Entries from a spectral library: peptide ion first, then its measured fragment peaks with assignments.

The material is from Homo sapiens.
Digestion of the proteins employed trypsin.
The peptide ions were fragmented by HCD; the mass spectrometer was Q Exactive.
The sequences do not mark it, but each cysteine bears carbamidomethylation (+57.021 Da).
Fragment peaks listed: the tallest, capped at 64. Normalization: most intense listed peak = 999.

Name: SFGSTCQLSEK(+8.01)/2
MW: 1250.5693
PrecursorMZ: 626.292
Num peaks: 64
101.071 32 immonium Q
102.055 40 immonium E
110.071 22
115.087 19
120.081 236 immonium F
129.102 58
133.043 19 immonium C(cam)
137.103 34
137.116 85 y(1)-H2O
144.081 37
145.061 18 internal-GS
155.127 64 y(1)
157.133 30
162.091 96
167.055 16
169.133 61
173.092 16
175.119 24
185.127 73
197.128 28
199.108 21
201.087 18
205.097 18 internal-FG
207.113 999 a(2)
217.082 18 internal-SE
225.042 33
226.118 58
227.102 35
228.098 16
235.107 161 b(2)
239.095 34
262.085 21 internal-TC
266.158 19 y(2)-H2O
272.171 18
274.118 19 b(3)-H2O
284.170 25 y(2)
286.174 30
289.097 36 internal-CQ
292.128 50 b(3)
371.201 99 y(3)
390.144 21 internal-TCQ
457.238 54
484.284 59 y(4)
519.242 21
527.754 45
556.310 26
591.634 18
595.318 18 y(5)-NH3
612.341 29 y(5)
615.300 16
646.322 26
647.286 15
660.330 19
730.323 20
756.386 24
772.374 59 y(6)
829.390 44
873.420 68 y(7)
957.450 17
960.457 54 y(8)
999.452 28
1017.475 242 y(9)
1019.463 18
1054.507 49
Confidence: high

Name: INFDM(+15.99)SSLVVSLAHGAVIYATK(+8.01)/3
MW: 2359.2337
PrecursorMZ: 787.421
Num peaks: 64
110.071 190 immonium H
120.081 693 immonium F
136.075 275 immonium Y
137.104 110
137.116 194 y(1)-H2O
155.127 215 y(1)
159.091 147
173.128 82 internal-SL-CO
175.118 72
179.048 98
183.112 333 internal-SL-H2O
185.127 74 internal-LA
199.180 71
200.139 332 a(2)
201.123 100 internal-SL
211.107 214 b(2)-NH3
217.097 90
228.134 999 b(2)
234.123 257 internal-NF-CO
235.107 73 internal-YA
238.163 75 y(2)-H2O
242.148 191
256.174 295 y(2)
262.118 132 internal-NF
263.069 130 internal-DM(+15.99)
263.101 83 internal-FD
270.143 105
327.210 204 y(3)
341.218 158 internal-GAVI
369.205 71
410.134 90 internal-FDM(+15.99)
419.121 75
484.276 195 y(9)++
490.278 218 y(4)
603.358 115 y(5)
613.321 124
619.848 86 y(12)++
636.344 74
642.308 67
669.388 126 y(13)++
719.413 80
726.406 94
735.416 87
755.402 93
775.465 88 y(15)++
818.971 76 y(16)++
820.345 138
830.486 311 y(8)
862.501 110 y(17)++
868.487 172
911.478 298
933.429 77
967.541 297 y(9)
981.573 77
1024.572 113
1038.581 213 y(10)
1119.624 82
1151.649 79 y(11)
1238.694 280 y(12)
1240.676 72
1314.681 78
1337.762 182 y(13)
1436.834 97 y(14)
1437.814 77
Confidence: high

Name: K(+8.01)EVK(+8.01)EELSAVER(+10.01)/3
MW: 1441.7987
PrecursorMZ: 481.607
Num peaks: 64
101.071 76
102.055 199 immonium E
108.118 47
110.071 159
115.087 58
129.102 54
131.081 91 internal-SA-CO
136.075 176
136.112 36
137.104 64
137.116 999
143.118 60
147.112 36
155.127 85
157.096 39
159.076 82 internal-SA
167.103 48
173.128 54 internal-LS-CO
181.061 67
185.127 429 y(1)
197.128 36
201.124 168 internal-LS
207.112 48
215.139 64
220.140 47
226.081 44
226.118 82
229.117 44 internal-EV
236.184 53 internal-VK(+8.01)
248.134 67
248.149 96 b(2)-H2O
258.143 39 internal-SAV
266.158 81 b(2)
278.134 54
296.145 77
314.169 150 y(2)
347.214 96 b(3)-H2O
365.226 167 b(3)
371.200 36
380.240 102
395.207 82
401.717 56
413.238 289 y(3)
413.746 130
422.757 83
423.196 45
466.267 39 y(4)-H2O
467.703 128
476.257 67
484.273 441 y(4)
493.322 40
494.267 40 internal-EVK(+8.01)E
539.794 84 y(9)++
553.289 58 y(5)-H2O
557.287 40
570.304 59
571.305 926 y(5)
594.340 38
612.363 62 b(5)-H2O
665.366 44
684.390 218 y(6)
795.415 48 y(7)-H2O
813.433 131 y(7)
942.473 154 y(8)
Confidence: high

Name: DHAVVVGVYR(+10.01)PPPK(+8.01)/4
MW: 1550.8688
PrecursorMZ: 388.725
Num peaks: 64
102.055 31
110.071 187 immonium H
120.081 91
120.095 42
129.055 66
129.102 317
133.086 30
136.075 182 immonium Y
137.116 92 y(1)-H2O
143.117 34
147.065 44
147.112 45
157.097 60
167.055 44
171.113 26
171.148 16
175.119 55 y(3)++
185.127 34
195.112 28
198.106 17
209.139 52
223.063 36
225.098 28 a(2)
234.168 28 y(2)-H2O
237.135 59
243.134 17
243.638 45
248.648 40
252.179 79 y(2)
253.092 340 b(2)
268.976 29
278.166 29
285.009 348
285.160 17
292.164 233 internal-PPP
298.667 29
299.061 47
303.018 23
306.120 49 b(3)-H2O
313.152 61
324.129 468 b(3)
330.179 58
340.690 71
346.183 28
349.232 81 y(3)
355.069 999
371.101 77
373.079 48
383.238 27
395.203 54 a(4)
423.197 378 b(4)
446.283 103 y(4)
457.272 34
459.264 45
466.279 59 y(8)++
484.713 28
486.268 141 internal-GVYR(+10.01)
522.266 141 b(5)
583.321 28
596.321 32
612.394 40 y(5)
775.455 122 y(6)
795.434 41
931.547 60 y(8)
Confidence: high